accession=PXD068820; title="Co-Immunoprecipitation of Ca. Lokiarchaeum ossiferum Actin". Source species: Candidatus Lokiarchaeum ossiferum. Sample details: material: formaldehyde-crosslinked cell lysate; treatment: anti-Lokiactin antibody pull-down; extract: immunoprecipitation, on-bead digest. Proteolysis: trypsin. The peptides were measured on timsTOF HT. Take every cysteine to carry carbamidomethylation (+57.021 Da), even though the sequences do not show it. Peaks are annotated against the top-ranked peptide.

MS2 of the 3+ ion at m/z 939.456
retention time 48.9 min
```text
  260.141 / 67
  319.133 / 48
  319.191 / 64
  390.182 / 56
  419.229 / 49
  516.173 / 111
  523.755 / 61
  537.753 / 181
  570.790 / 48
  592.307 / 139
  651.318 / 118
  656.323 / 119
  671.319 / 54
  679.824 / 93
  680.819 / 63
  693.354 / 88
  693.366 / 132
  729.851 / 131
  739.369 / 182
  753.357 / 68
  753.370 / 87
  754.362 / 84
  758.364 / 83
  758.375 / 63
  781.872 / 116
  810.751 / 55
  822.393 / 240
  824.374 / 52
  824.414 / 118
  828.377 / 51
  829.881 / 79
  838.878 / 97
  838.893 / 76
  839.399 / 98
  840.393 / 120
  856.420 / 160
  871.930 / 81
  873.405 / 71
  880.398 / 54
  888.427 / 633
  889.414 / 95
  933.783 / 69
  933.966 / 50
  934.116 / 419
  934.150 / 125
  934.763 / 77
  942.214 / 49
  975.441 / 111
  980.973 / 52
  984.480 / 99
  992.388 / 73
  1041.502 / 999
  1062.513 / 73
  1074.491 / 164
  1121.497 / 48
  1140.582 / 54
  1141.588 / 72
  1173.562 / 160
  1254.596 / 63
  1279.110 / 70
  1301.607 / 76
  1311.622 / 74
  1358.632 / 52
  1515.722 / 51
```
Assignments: b(2) at 260.141, y(3) at 319.191, PEEC internal at 516.173, b(9)²⁺ at 537.753, y(10)²⁺ at 570.790, y(5) at 592.307, b(11)²⁺ at 651.318, y(12)²⁺ at 656.323, b(12)-NH3²⁺ at 671.319, b(12)²⁺ at 679.824, y(6) at 693.366, y(13)²⁺ at 729.851, b(13)²⁺ at 753.357, y(14)²⁺ at 758.364, b(14)²⁺ at 781.872, y(15)²⁺ at 822.393, b(15)-H2O²⁺ at 829.881, b(15)²⁺ at 838.893, y(7)-NH3 at 839.399, y(7) at 856.420, y(16)²⁺ at 871.930, b(16)²⁺ at 888.427, precursor-NH3³⁺ at 933.783, b(8) at 975.441, b(18)²⁺ at 980.973, y(8) at 984.480, y(9) at 1041.502, b(19)²⁺ at 1062.513, b(9) at 1074.491, y(10) at 1140.582, y(10) iso1 at 1141.588, b(10) at 1173.562, y(11) at 1254.596, y(23)²⁺ at 1279.110, b(11) at 1301.607, y(12) at 1311.622, b(12) at 1358.632, y(14) at 1515.722
Candidates, best first:
1) MKPEECTVVVQGFGNVGQYTCLTAK (confidence 99%)
PTMs: only the fixed ones
Calculated mass: 2815.3343 Da
Explained intensity: 69%
Source protein: Glutamate dehydrogenase (NEF87_004432, A0ABY6HZ48)
Precursor neutral mass: 2815.346 Da
Specificity: one end was not made by the enzyme